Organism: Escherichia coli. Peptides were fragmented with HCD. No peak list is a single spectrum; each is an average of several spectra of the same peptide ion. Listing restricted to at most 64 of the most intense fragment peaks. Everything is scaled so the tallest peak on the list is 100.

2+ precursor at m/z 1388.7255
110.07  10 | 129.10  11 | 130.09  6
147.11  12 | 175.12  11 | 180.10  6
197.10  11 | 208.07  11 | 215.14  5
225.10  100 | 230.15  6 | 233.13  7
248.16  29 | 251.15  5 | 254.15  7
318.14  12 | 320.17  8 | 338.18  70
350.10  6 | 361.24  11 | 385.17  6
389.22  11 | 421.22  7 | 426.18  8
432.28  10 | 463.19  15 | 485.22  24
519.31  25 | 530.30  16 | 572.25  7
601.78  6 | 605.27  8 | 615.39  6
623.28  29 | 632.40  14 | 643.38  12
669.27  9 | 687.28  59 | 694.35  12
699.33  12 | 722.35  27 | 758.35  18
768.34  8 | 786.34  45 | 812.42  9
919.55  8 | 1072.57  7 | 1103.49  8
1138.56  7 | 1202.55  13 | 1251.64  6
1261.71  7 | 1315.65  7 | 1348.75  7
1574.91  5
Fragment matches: {"y1": 147.11, "y2": 248.16, "y3": 361.24, "y4": 432.28, "y5": 519.31, "y6": 632.40, "y9": 919.55, "y13": 1261.71, "y14": 1348.75, "y16": 1574.91, "b2": 225.10, "b3": 338.18, "b4": 485.22, "b5": 572.25, "b6": 687.28, "b7": 786.34, "b10": 1103.49, "b11": 1202.55, "b12": 1315.65, "y1-H2O": 129.10, "y1-NH3": 130.09, "y2-H2O": 230.15, "b3-H2O": 320.17, "b4-CH4SO": 421.22, "b6-CH4SO": 623.28, "b6-H2O": 669.27, "b7-CH4SO": 722.35, "b7-H2O": 768.34, "b11-CH4SO": 1138.56, "b12-CH4SO": 1251.64, "a2": 197.10, "a7": 758.35, "internal-IT": 215.14, "internal-HL": 251.15, "internal-PYG": 318.14, "internal-M(ox)SD": 350.10, "internal-LM(ox)SD": 463.19, "internal-PYGVL": 530.30, "internal-PYGVLL": 643.38, "imm. H": 110.07}
Possible identities:
#1 SHLM(ox)SDVPYGVLLSGGLDSSIISAITK (99%)
Modifications: oxidation on M4; Calculated mass: 2775.4364 Da; Intensity explained: 85%; Order not shown by the fragments: S1-H2, P8-G10, G15-D18, S19-I21